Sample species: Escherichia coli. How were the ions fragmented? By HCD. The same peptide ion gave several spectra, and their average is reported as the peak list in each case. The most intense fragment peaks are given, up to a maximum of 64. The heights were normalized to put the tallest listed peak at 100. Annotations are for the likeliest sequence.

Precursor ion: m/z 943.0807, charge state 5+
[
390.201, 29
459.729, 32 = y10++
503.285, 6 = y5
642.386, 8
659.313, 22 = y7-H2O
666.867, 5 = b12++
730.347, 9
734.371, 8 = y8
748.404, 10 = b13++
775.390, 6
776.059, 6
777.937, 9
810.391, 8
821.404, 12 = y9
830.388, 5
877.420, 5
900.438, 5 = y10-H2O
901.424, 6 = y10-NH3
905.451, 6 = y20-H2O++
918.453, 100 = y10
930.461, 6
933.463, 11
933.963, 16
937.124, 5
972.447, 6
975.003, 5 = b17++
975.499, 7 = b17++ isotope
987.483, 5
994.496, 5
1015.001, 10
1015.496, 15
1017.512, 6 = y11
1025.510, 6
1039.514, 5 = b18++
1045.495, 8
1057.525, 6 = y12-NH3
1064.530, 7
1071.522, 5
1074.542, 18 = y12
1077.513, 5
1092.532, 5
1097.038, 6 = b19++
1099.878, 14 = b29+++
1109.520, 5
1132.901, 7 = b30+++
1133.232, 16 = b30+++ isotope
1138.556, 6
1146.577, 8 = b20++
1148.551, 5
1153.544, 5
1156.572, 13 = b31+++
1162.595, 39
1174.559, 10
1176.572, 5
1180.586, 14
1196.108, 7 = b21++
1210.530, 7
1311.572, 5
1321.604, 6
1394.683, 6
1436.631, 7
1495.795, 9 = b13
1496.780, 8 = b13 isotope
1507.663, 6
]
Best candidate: KKDMILVSGFNVYPNEIEDVVMQHPGVQEVAAVGVPSGSSGEAVK
Assignment confidence: 0.90
Other candidates: none
Modified residues: none; Matched intensity: 52%; Protein: Long-chain-fatty-acid--CoA ligase (fadD, P69451); Protein positions: 454-498; Taxon: Escherichia coli; Order taken from the database: K1-V12, P14-I17, M22-E29, A32-V33, G38-S40, G41-K45